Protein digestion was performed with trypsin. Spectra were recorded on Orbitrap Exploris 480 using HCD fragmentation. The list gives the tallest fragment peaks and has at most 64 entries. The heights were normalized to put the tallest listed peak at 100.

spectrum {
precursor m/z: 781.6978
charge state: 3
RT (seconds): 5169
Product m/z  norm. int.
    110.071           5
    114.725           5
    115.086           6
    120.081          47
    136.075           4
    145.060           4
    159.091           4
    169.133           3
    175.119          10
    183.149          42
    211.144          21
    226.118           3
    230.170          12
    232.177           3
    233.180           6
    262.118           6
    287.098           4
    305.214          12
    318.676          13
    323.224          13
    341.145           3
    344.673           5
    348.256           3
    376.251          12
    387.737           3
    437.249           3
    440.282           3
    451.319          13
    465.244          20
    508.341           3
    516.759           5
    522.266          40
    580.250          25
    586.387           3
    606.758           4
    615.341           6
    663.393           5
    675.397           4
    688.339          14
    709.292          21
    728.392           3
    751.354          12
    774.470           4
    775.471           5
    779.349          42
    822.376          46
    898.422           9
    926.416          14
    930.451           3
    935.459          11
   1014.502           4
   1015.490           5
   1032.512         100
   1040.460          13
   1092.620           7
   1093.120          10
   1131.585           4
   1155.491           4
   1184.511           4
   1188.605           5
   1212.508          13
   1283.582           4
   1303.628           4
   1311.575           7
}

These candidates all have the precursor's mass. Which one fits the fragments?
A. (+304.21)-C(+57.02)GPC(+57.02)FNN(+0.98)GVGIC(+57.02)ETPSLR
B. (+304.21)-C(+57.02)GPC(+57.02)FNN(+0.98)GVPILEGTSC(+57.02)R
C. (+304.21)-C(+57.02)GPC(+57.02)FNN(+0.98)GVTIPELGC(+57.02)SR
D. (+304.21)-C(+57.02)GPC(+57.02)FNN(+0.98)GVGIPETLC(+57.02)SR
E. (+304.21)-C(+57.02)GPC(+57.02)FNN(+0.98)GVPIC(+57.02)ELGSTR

Candidate B: (+304.21)-C(+57.02)GPC(+57.02)FNN(+0.98)GVPILEGTSC(+57.02)R.

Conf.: very high, 99%
Identified fragments:
- immonium F, 120.081
- y1+, 175.119
- internal PI-CO, 183.149
- internal PI, 211.144
- y4++, 262.118
- internal NN(+0.98)G, 287.098
- intact tag, 305.214
- a1+, 437.249
- b1+, 465.244
- y9++, 516.759
- b2+, 522.266
- y5+, 580.250
- y6+, 709.292
- a4+, 751.354
- b4+, 779.349
- y7+, 822.376
- a5+, 898.422
- b5+, 926.416
- y8+, 935.459
- y9-H2O+, 1014.502
- y9-NH3+, 1015.490
- y9+, 1032.512
- b6+, 1040.460
- y10+, 1131.585
- b7+, 1155.491
- a8+, 1184.511
- y11+, 1188.605
- b8+, 1212.508
- a9+, 1283.582
- y12+, 1303.628
- b9+, 1311.575